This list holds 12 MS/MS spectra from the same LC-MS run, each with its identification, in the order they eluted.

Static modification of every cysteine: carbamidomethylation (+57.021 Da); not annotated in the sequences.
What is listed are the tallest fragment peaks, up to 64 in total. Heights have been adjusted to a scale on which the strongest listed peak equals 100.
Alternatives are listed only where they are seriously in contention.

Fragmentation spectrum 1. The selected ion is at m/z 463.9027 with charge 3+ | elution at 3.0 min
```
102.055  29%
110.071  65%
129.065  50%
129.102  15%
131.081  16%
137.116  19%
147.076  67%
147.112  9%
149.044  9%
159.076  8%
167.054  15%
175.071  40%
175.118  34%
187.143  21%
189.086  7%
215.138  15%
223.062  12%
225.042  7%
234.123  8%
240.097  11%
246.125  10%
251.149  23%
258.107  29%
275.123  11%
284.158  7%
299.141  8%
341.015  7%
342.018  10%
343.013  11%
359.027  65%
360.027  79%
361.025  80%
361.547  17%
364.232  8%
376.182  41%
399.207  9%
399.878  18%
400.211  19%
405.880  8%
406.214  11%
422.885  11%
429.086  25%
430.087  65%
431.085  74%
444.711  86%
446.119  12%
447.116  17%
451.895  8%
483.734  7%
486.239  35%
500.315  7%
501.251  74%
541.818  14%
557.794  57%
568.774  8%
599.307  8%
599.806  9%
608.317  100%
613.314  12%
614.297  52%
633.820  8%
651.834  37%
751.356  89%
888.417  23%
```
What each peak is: 175.118 -> y1; 399.207 -> y3; 486.239 -> y4; 614.297 -> y5; 751.356 -> y6; 376.182 -> y6²⁺; 888.417 -> y7; 444.711 -> y7²⁺; 501.251 -> y8²⁺; 557.794 -> y9²⁺; 608.317 -> y10²⁺; 405.880 -> y10³⁺; 651.834 -> y11²⁺; 175.071 -> b2; 299.141 -> y5-NH3²⁺; 599.307 -> y10-H2O²⁺; 599.806 -> y10-NH3²⁺; 258.107 -> b3-H2O; 147.076 -> a2; 187.143 -> internal-TL-CO; 189.086 -> internal-ST; 215.138 -> internal-TL; 251.149 -> internal-LH; 275.123 -> internal-HH; 364.232 -> internal-LLH; 110.071 -> imm(H); 406.214 -> y10³⁺ isotope
Ranked matches: {"SSTLLHHQSSHR": "very strong"}
Modified residues: none
Observed mass: 1388.686 Da

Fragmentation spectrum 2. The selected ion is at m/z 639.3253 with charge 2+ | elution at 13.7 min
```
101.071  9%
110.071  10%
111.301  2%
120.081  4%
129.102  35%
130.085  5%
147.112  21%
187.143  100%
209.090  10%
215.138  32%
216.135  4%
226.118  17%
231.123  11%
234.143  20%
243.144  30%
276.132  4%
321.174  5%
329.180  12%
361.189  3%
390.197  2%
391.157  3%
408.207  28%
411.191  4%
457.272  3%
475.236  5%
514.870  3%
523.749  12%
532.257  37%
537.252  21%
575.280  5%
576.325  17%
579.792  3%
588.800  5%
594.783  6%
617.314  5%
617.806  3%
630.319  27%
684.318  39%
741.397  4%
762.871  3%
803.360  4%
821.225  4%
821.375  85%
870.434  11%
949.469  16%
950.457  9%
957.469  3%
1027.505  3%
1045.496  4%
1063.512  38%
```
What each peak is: 147.112 -> y1; 234.143 -> y2; 321.174 -> y3; 408.207 -> y4; 537.252 -> y5; 684.318 -> y6; 821.375 -> y7; 411.191 -> y7²⁺; 949.469 -> y8; 475.236 -> y8²⁺; 1063.512 -> y9; 532.257 -> y9²⁺; 588.800 -> y10²⁺; 215.138 -> b2; 329.180 -> b3; 457.272 -> b4; 741.397 -> b6; 870.434 -> b7; 957.469 -> b8; 129.102 -> y1-H2O; 130.085 -> y1-NH3; 216.135 -> y2-H2O; 390.197 -> y4-H2O; 803.360 -> y7-H2O; 1045.496 -> y9-H2O; 523.749 -> y9-NH3²⁺; 579.792 -> y10-H2O²⁺; 576.325 -> b5-H2O; 187.143 -> a2; 630.319 -> prec-H2O²⁺; 243.144 -> internal-NK; 110.071 -> imm(H); 120.081 -> imm(F)
Ranked matches: {"TLNKHFESSSK": "very strong"}
Modified residues: none
Organism: Homo sapiens
Observed mass: 1276.636 Da

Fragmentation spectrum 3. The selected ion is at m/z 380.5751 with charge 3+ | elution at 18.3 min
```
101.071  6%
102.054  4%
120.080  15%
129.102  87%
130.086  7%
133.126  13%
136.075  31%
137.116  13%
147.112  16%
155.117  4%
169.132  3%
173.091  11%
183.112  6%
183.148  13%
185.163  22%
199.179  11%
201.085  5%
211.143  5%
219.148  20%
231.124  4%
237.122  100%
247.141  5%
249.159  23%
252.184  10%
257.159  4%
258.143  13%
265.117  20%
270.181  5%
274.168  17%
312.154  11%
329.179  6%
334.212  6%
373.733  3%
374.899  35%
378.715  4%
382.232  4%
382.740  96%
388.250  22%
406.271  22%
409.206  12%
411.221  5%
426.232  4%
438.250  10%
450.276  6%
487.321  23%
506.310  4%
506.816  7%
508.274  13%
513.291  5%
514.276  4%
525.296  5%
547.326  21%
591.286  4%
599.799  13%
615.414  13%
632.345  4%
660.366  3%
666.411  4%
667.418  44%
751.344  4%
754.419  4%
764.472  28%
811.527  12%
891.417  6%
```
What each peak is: 147.112 -> y1; 388.250 -> y3; 487.321 -> y4; 615.414 -> y5; 811.527 -> y7; 406.271 -> y7²⁺; 506.310 -> y9²⁺; 329.179 -> b3; 426.232 -> b4; 525.296 -> b5; 129.102 -> y1-H2O; 130.086 -> y1-NH3; 257.159 -> y2-H2O; 258.143 -> y2-NH3; 183.112 -> b2-NH3; 312.154 -> b3-NH3; 409.206 -> b4-NH3; 508.274 -> b5-NH3; 374.899 -> prec-NH3³⁺; 101.071 -> imm(Q); 102.054 -> imm(E)
Ranked matches: {"KAEPVKVLQK": "very strong"}
Modified residues: none
Organism: Homo sapiens
Observed mass: 1138.703 Da

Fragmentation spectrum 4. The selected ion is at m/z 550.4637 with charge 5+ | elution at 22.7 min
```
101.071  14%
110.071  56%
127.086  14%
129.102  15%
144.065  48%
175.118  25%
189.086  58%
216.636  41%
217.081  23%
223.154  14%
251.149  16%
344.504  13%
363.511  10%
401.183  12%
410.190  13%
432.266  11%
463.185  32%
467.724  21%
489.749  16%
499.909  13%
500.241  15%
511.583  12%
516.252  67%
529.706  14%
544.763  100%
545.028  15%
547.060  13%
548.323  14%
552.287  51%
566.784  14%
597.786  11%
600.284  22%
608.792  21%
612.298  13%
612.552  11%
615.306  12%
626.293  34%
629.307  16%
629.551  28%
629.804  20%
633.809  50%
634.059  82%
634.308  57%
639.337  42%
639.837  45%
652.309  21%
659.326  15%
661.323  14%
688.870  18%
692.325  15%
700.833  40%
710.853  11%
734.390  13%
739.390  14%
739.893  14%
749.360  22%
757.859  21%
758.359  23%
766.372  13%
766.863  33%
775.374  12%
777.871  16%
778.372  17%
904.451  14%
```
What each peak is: 175.118 -> y1; 432.266 -> y3; 216.636 -> y3²⁺; 467.724 -> y7²⁺; 516.252 -> y8²⁺; 344.504 -> y8³⁺; 544.763 -> y9²⁺; 363.511 -> y9³⁺; 608.792 -> y10²⁺; 652.309 -> y11²⁺; 700.833 -> y12²⁺; 749.360 -> y13²⁺; 499.909 -> y13³⁺; 777.871 -> y14²⁺; 217.081 -> b2; 597.786 -> b10²⁺; 626.293 -> b11²⁺; 766.863 -> b14²⁺; 600.284 -> y10-NH3²⁺; 692.325 -> y12-NH3²⁺; 757.859 -> b14-H2O²⁺; 189.086 -> a2; 547.060 -> prec-NH3⁵⁺; 101.071 -> imm(Q); 110.071 -> imm(H); 500.241 -> y13³⁺ isotope; 758.359 -> b14-H2O²⁺ isotope; 778.372 -> y14²⁺ isotope
Ranked matches: {"DTSGPRKEWHGPPSQGPSYHDTRR": "strong"}
Modified residues: none
Organism: Homo sapiens
Observed mass: 2747.282 Da

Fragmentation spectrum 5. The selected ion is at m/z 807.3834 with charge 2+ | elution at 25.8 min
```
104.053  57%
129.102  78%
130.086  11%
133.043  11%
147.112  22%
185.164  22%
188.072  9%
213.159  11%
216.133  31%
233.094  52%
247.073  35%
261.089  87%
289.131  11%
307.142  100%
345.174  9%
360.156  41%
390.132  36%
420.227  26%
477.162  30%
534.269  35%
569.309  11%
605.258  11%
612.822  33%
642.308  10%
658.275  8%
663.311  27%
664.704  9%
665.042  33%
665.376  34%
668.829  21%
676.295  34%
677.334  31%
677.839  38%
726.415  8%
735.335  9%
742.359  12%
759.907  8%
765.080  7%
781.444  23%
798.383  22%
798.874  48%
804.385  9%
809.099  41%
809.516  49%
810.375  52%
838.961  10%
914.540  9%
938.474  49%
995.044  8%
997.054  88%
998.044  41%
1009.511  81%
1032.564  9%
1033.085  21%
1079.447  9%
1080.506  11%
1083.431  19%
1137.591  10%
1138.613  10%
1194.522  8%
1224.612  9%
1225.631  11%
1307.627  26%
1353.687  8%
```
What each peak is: 147.112 -> y1; 307.142 -> y2; 420.227 -> y3; 534.269 -> y4; 663.311 -> y5; 810.375 -> y6; 938.474 -> y7; 1009.511 -> y8; 569.309 -> y9²⁺; 612.822 -> y10²⁺; 1353.687 -> y11; 261.089 -> b2; 390.132 -> b3; 477.162 -> b4; 605.258 -> b5; 676.295 -> b6; 804.385 -> b7; 1080.506 -> b9; 1307.627 -> b11; 129.102 -> y1-H2O; 130.086 -> y1-NH3; 289.131 -> y2-H2O; 668.829 -> y11-NH3²⁺; 233.094 -> a2; 798.383 -> prec-H2O²⁺; 798.874 -> prec-NH3²⁺; 216.133 -> internal-SK; 345.174 -> internal-ESK; 104.053 -> imm(M); 133.043 -> imm(C(cam))
Ranked matches: {"MEESKAKFENLCK": "very strong"}
Modified residues: only the fixed ones
Organism: Homo sapiens
Observed mass: 1612.752 Da

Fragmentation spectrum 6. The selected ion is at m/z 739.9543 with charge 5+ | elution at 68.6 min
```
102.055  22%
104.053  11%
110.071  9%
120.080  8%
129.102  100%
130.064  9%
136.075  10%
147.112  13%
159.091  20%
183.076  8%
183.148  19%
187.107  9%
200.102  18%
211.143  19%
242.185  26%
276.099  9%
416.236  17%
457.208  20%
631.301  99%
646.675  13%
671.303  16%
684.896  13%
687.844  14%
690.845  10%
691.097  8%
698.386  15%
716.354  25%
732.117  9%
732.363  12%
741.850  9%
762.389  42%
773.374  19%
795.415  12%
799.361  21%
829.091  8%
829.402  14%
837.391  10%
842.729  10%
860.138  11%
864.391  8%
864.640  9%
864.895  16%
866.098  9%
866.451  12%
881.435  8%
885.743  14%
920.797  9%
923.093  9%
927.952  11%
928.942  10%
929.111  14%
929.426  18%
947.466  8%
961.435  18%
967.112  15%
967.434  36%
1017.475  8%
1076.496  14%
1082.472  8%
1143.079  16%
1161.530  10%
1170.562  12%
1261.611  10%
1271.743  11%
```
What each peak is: 147.112 -> y1; 416.236 -> y7²⁺; 631.301 -> y11²⁺; 687.844 -> y12²⁺; 716.354 -> y13²⁺; 773.374 -> y14²⁺; 1017.475 -> y18²⁺; 842.729 -> y22³⁺; 885.743 -> y23³⁺; 242.185 -> b2; 698.386 -> b6; 1170.562 -> b10; 881.435 -> b15²⁺; 1161.530 -> b20²⁺; 129.102 -> y1-H2O; 457.208 -> internal-PLMD; 671.303 -> internal-PLMDVD; 102.055 -> imm(E); 104.053 -> imm(M); 110.071 -> imm(H)
Ranked matches: {"LKPLMDVDEEIQNHVMEENGIGEEDERTQGIK": "strong"}
Modified residues: none
Organism: Homo sapiens
Observed mass: 3694.735 Da

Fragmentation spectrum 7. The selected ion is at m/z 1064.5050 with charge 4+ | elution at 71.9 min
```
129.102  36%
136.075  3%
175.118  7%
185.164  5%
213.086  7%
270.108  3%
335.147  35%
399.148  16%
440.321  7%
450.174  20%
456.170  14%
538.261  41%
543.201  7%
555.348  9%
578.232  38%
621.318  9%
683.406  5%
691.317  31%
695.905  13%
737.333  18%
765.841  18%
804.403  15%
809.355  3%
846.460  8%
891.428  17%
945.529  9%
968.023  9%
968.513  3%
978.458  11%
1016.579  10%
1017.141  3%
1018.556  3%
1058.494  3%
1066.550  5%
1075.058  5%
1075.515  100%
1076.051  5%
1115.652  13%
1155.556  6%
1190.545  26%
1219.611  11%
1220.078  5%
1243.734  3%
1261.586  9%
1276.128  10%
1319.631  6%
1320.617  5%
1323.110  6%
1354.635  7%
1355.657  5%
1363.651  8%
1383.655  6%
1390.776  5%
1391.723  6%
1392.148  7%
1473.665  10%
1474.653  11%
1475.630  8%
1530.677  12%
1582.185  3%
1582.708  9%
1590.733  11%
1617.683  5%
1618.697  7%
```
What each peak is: 175.118 -> y1; 335.147 -> y2; 450.174 -> y3; 578.232 -> y4; 691.317 -> y5; 804.403 -> y6; 891.428 -> y7; 978.458 -> y8; 1075.515 -> y9; 538.261 -> y9²⁺; 1190.545 -> y10; 1261.586 -> y11; 1473.665 -> y13; 737.333 -> y13²⁺; 1530.677 -> y14; 765.841 -> y14²⁺; 809.355 -> y15²⁺; 440.321 -> b4; 555.348 -> b5; 683.406 -> b7; 846.460 -> b8; 945.529 -> b9; 1016.579 -> b10; 1115.652 -> b11; 1243.734 -> b12; 695.905 -> b13²⁺; 1075.058 -> b21²⁺; 1276.128 -> b24²⁺; 1319.631 -> b25²⁺; 1590.733 -> b31²⁺; 1058.494 -> y9-NH3; 1066.550 -> b21-NH3²⁺; 1354.635 -> b26-NH3²⁺; 185.164 -> a2; 213.086 -> internal-PD; 270.108 -> internal-GPD; 399.148 -> internal-PDAD; 136.075 -> imm(Y)
Ranked matches: {"VLKVDGAYVAVKFPGTSSNTNCQNSSGPDADPSSLLQDCR": "very strong"}
Modified residues: only the fixed ones
Organism: Homo sapiens
Observed mass: 4253.991 Da

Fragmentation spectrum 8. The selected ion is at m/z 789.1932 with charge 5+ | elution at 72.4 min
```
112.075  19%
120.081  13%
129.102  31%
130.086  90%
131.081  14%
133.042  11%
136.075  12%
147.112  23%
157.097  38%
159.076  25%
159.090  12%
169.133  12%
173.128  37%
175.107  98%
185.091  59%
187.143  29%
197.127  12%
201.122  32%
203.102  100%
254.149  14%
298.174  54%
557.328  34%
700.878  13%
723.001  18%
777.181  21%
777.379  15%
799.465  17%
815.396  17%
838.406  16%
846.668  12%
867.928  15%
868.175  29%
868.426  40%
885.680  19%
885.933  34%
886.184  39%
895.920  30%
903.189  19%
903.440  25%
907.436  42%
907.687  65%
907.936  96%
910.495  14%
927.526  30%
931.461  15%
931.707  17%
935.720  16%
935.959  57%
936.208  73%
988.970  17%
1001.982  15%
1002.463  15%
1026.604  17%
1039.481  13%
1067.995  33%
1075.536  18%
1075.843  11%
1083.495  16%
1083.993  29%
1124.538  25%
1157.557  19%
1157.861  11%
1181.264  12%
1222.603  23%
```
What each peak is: 147.112 -> y1; 557.328 -> y5; 799.465 -> y7; 927.526 -> y8; 1026.604 -> y9; 700.878 -> y12²⁺; 838.406 -> y14²⁺; 895.920 -> y15²⁺; 988.970 -> y16²⁺; 1039.481 -> y17²⁺; 1067.995 -> y18²⁺; 1124.538 -> y19²⁺; 1222.603 -> y21²⁺; 815.396 -> y21³⁺; 203.102 -> b2; 129.102 -> y1-H2O; 130.086 -> y1-NH3; 910.495 -> y8-NH3; 185.091 -> b2-H2O; 298.174 -> b3-H2O; 175.107 -> a2; 131.081 -> internal-SA-CO; 159.076 -> internal-SA; 169.133 -> internal-PV-CO; 173.128 -> internal-LS-CO; 197.127 -> internal-PV; 201.122 -> internal-LS; 120.081 -> imm(F); 133.042 -> imm(C(cam)); 159.090 -> imm(W)
Ranked matches: {"TTLSASGTGFGDKFKPVIGTWDCDTCLVQNKPEAIK": "strong"}
Modified residues: only the fixed ones
Organism: Homo sapiens
Observed mass: 3940.930 Da

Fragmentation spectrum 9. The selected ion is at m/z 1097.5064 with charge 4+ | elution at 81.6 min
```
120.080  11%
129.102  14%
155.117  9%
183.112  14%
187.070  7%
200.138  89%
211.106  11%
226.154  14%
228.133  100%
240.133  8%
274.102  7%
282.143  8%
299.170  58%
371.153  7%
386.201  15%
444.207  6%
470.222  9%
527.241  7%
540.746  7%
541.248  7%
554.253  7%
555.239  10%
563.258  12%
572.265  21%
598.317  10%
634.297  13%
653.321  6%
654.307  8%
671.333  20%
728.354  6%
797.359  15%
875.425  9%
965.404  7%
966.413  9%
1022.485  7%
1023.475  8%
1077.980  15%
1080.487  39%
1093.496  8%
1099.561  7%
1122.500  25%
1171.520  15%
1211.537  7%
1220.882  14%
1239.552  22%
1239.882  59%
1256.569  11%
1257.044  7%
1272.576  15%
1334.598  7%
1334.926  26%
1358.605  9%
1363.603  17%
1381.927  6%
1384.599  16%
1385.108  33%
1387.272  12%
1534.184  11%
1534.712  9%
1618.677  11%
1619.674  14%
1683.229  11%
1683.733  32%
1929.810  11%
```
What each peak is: 563.258 -> y5; 634.297 -> y6; 797.359 -> y7; 1080.487 -> y9; 540.746 -> y9²⁺; 1618.677 -> y13; 1929.810 -> y16; 965.404 -> y16²⁺; 1077.980 -> y18²⁺; 1384.599 -> y23²⁺; 1683.229 -> y29²⁺; 1122.500 -> y29³⁺; 1171.520 -> y30³⁺; 1239.552 -> y32³⁺; 1272.576 -> y33³⁺; 1334.598 -> y35³⁺; 1363.603 -> y36³⁺; 1387.272 -> y37³⁺; 228.133 -> b2; 299.170 -> b3; 386.201 -> b4; 572.265 -> b6; 671.333 -> b7; 728.354 -> b8; 875.425 -> b9; 1022.485 -> b10; 966.413 -> y8-NH3; 211.106 -> b2-NH3; 282.143 -> b3-NH3; 554.253 -> b6-H2O; 555.239 -> b6-NH3; 653.321 -> b7-H2O; 654.307 -> b7-NH3; 200.138 -> a2; 187.070 -> internal-GE; 226.154 -> internal-KP; 274.102 -> internal-SGE; 371.153 -> internal-PSDA; 470.222 -> internal-PSDAV; 598.317 -> internal-PSDAVK; 120.080 -> imm(F); 541.248 -> y9²⁺ isotope; 1239.882 -> y32³⁺ isotope; 1334.926 -> y35³⁺ isotope; 1385.108 -> y23²⁺ isotope; 1619.674 -> y13 isotope; 1683.733 -> y29²⁺ isotope
Ranked matches: {"NLASGEVGFFPSDAVKPCPCVPKPVDYSCQPWYAGAMER": "strong"}
Modified residues: only the fixed ones
Organism: Homo sapiens
Observed mass: 4385.996 Da

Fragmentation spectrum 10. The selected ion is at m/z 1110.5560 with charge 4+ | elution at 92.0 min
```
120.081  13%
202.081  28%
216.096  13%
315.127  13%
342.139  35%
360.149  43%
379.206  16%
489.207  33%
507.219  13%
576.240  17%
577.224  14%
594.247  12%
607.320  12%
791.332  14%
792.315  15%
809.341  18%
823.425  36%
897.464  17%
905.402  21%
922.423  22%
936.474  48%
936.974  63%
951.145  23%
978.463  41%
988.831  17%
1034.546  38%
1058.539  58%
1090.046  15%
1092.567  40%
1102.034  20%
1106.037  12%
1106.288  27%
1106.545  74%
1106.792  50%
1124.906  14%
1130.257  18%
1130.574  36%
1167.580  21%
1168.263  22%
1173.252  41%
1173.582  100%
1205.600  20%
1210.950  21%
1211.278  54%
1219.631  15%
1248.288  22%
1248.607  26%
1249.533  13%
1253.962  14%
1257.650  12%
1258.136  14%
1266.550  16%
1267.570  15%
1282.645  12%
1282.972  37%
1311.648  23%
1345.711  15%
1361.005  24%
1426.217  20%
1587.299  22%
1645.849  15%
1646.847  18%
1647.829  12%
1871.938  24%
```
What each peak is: 379.206 -> y3; 607.320 -> y5; 978.463 -> y8; 1106.545 -> y9; 1219.631 -> y10; 1645.849 -> y14; 823.425 -> y14²⁺; 1871.938 -> y16; 936.474 -> y16²⁺; 1034.546 -> y18²⁺; 1345.711 -> y23²⁺; 897.464 -> y23³⁺; 1587.299 -> y27²⁺; 1058.539 -> y27³⁺; 1130.257 -> y29³⁺; 1173.252 -> y30³⁺; 1210.950 -> y31³⁺; 1282.645 -> y33³⁺; 1311.648 -> y34³⁺; 202.081 -> b2; 360.149 -> b4; 507.219 -> b5; 594.247 -> b6; 809.341 -> b8; 922.423 -> b9; 1266.550 -> b12; 1090.046 -> y19-NH3²⁺; 342.139 -> b4-H2O; 489.207 -> b5-H2O; 576.240 -> b6-H2O; 577.224 -> b6-NH3; 791.332 -> b8-H2O; 792.315 -> b8-NH3; 905.402 -> b9-NH3; 1249.533 -> b12-NH3; 1106.037 -> prec-H2O⁴⁺; 1106.288 -> prec-NH3⁴⁺; 216.096 -> internal-SQ; 120.081 -> imm(F); 936.974 -> y16²⁺ isotope; 1173.582 -> y30³⁺ isotope; 1211.278 -> y31³⁺ isotope; 1282.972 -> y33³⁺ isotope; 1646.847 -> y14 isotope
Ranked matches: {"NSGTFSSQIENTPILCPFHLQPVPEPETVLKNQEVEFGR": "strong"}
Modified residues: only the fixed ones
Organism: Homo sapiens
Observed mass: 4438.195 Da

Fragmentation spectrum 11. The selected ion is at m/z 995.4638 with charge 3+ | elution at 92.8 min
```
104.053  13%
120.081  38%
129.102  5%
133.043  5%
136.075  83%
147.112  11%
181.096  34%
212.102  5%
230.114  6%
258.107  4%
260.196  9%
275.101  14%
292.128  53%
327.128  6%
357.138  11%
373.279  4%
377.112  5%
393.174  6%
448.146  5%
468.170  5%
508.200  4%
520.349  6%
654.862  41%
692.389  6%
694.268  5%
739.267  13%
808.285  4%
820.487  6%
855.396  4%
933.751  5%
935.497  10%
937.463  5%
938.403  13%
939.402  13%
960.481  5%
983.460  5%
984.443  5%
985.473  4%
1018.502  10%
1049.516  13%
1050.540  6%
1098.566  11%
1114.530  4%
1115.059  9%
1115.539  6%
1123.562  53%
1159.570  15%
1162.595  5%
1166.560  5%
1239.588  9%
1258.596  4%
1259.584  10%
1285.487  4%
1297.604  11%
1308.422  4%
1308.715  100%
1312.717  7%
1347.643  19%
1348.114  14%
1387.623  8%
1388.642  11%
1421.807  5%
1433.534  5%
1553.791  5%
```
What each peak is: 147.112 -> y1; 260.196 -> y2; 373.279 -> y3; 520.349 -> y4; 692.389 -> y6; 820.487 -> y7; 1098.566 -> y9; 1308.715 -> y11; 654.862 -> y11²⁺; 1421.807 -> y12; 1123.562 -> y19²⁺; 292.128 -> b2; 393.174 -> b3; 508.200 -> b4; 739.267 -> b6; 1285.487 -> b11; 129.102 -> y1-H2O; 1115.059 -> y19-NH3²⁺; 275.101 -> b2-NH3; 212.102 -> internal-PN; 230.114 -> internal-QT; 327.128 -> internal-PNN[Deamidated]; 377.112 -> internal-TDC; 448.146 -> internal-TDCA; 104.053 -> imm(M); 120.081 -> imm(F); 133.043 -> imm(C(cam)); 136.075 -> imm(Y)
Ranked matches: {"YQTDCAPNN[Deamidated]GYFMIPLYDKGDFILK": "strong", "YQTDCAPN[Deamidated]NGYFMIPLYDKGDFILK": "very weak"}
The doubt is over which residue is modified.
Modified residues: deamidation on N9
Observed mass: 2983.370 Da

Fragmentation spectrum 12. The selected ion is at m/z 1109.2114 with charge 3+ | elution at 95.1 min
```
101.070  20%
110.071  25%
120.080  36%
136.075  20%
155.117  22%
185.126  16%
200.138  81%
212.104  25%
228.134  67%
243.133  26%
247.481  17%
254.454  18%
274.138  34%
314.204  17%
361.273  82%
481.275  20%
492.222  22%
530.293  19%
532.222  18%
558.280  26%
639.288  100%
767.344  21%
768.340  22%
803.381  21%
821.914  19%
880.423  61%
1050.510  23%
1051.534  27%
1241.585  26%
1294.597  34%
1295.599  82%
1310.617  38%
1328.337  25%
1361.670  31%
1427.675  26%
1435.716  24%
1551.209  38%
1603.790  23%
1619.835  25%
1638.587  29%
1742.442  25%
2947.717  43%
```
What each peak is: 492.222 -> y4; 639.288 -> y5; 767.344 -> y6; 880.423 -> y7; 1294.597 -> y11; 228.134 -> b2; 558.280 -> b5; 1603.790 -> b14; 200.138 -> a2; 101.070 -> imm(Q); 120.080 -> imm(F)
Ranked matches: {"NITQTLMDTLKSQELESVDEGLLQFCANK": "strong"}
Modified residues: only the fixed ones
Organism: Homo sapiens
Observed mass: 3324.612 Da

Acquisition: Taxonomy: Homo sapiens. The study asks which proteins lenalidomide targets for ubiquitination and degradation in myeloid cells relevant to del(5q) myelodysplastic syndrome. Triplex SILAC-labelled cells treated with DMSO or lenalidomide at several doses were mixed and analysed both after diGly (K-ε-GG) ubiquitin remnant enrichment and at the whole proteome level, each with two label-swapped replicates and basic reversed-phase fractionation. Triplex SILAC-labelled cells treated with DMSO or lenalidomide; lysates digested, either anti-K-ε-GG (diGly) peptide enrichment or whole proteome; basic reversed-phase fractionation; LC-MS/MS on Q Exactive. Enzyme used for proteolysis: trypsin. Fragmentation = HCD.